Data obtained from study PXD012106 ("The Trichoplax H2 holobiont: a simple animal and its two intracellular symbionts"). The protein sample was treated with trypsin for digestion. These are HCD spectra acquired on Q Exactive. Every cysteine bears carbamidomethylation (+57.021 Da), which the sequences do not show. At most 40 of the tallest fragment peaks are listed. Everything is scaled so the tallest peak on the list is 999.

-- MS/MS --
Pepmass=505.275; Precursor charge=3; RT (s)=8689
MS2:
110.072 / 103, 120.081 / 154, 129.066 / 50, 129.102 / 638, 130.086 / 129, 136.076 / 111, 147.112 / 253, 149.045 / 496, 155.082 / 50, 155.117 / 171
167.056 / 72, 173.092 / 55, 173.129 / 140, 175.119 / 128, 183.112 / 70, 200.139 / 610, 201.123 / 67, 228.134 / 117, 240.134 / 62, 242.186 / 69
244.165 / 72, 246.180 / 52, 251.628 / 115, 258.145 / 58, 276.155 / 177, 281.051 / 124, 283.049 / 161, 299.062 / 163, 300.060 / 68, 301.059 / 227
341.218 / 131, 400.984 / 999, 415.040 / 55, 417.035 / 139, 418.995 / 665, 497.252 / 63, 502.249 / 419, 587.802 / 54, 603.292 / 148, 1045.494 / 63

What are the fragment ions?
y1-18 at 129.102 | a2 at 200.139 | y4 at 502.249 | y1 at 147.112 | y2 at 276.155 | y5 at 603.292 | b3 at 341.218 | y1-17 at 130.086 | b2 at 228.134 | y4(2+) at 251.628 | y9 at 1045.494 | y2-18 at 258.145

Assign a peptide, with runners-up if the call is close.
NIIKIDDVTPEEK (prob. 99%)

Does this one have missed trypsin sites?
1, located after K4.

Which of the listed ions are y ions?
y1, y2, y4, y5 and y9.

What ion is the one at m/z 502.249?
Assignment for m/z 502.249: y4, i.e. the last 4 residues (PEEK), charge 1+.